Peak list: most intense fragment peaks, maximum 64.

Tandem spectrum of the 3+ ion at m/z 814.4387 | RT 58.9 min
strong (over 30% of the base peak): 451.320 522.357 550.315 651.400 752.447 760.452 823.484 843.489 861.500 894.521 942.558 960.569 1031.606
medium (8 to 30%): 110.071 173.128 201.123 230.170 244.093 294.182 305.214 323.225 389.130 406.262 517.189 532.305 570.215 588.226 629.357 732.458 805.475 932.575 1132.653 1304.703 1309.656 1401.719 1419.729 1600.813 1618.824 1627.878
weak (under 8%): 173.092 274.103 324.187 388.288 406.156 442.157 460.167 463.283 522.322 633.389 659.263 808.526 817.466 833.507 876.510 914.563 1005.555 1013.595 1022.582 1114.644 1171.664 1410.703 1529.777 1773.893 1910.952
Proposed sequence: (tmtpro)-TGSPLTVATGN(deam)DQAATEAK(tmtpro)
Confidence: secure, 98%
Lower-ranked matches: n/a
Mods: a TMTpro tag on the N-terminus, deamidation on N11 and a TMTpro tag on K19; Elemental formula: C91[13C]14H175N23[15N]4O38; Monoisotopic mass: 2440.2942 Da; Error: +0.0 ppm; Bond coverage: 16 of 18; Precursor neutral mass: 2440.294 Da
Fragment matches:
m/z 861.500: b6
m/z 843.489: b6-H2O
m/z 522.357: y2
m/z 1031.606: b8
m/z 752.447: y4
m/z 960.569: b7
m/z 942.558: b7-H2O
m/z 823.484: y5
m/z 451.320: y1
m/z 760.452: b5
m/z 550.315: b3
m/z 651.400: y3
m/z 894.521: y6
m/z 1618.824: b14
m/z 1132.653: b9
m/z 805.475: y5-H2O
m/z 173.128: internal-TV-CO
m/z 1600.813: b14-H2O
m/z 532.305: b3-H2O
m/z 389.130: internal-TGN(deam)D
m/z 1419.729: b12
m/z 732.458: a5
m/z 305.214: intact tag
m/z 1401.719: b12-H2O
m/z 1309.656: y10
m/z 932.575: a7
m/z 1304.703: b11
m/z 629.357: b4-H2O
m/z 406.262: b1
m/z 244.093: internal-DQ
m/z 201.123: internal-TV
m/z 633.389: y3-H2O
m/z 173.092: internal-AT
m/z 876.510: y6-H2O
m/z 1114.644: b9-H2O
m/z 1529.777: b13-H2O
m/z 463.283: b2
m/z 833.507: a6
m/z 1773.893: b16-NH3
m/z 1022.582: y7
m/z 1410.703: y11
m/z 522.322: a3
m/z 274.103: internal-TGN(deam)
m/z 1005.555: y7-NH3
m/z 1013.595: b8-H2O
m/z 1171.664: b10-H2O

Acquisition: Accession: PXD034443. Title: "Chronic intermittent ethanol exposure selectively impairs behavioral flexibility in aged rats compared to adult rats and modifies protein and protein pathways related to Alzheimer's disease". Species sampled: Rattus norvegicus. The sample: material: hippocampus; time: young adult (8 weeks old at start); tmt mix: ethanol gavage and water gavage rats; fraction: 20. Proteins were cut into peptides with trypsin. Source instrument: Q Exactive HF.